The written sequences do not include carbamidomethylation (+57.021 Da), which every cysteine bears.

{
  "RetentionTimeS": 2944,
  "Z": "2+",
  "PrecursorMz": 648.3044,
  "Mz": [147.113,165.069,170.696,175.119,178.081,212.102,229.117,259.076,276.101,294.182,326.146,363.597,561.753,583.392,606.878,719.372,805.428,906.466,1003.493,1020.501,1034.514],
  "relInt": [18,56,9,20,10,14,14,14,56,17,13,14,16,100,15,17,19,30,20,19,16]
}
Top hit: M[+15.9949]QNTSAPAANFK, 0.90
Modifications: oxidation on M1; Monoisotopic mass: 1294.5976 Da; Explained intensity: 44%; Source protein: DUF306 domain-containing protein (B9G79_06060, A0A1Z3ND80); Protein positions: 1-12; Precursor neutral mass: 1294.594 Da; Order not shown by the fragments: M1-Q2, S5-N10
Peak labels:
- y1, 147.113
- y2, 294.182
- y8, 805.428
- y9, 906.466
- y10, 1020.501
- b2, 276.101
- y10-NH3, 1003.493
- b2-CH4SO, 212.102
- b2-NH3, 259.076
- b3-CH4SO, 326.146

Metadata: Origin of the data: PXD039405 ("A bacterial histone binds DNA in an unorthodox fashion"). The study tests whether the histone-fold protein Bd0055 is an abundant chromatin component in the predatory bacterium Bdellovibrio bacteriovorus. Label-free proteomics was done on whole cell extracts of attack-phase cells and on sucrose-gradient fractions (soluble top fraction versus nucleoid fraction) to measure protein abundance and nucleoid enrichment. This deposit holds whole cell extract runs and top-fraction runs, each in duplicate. The sample: organism: Bdellovibrio bacteriovorus; material: cells; extract: whole cell extract; method: Q Exactive, HCD, 120 min gradient. Digestion of the proteins employed trypsin. MS/MS fragmentation: HCD.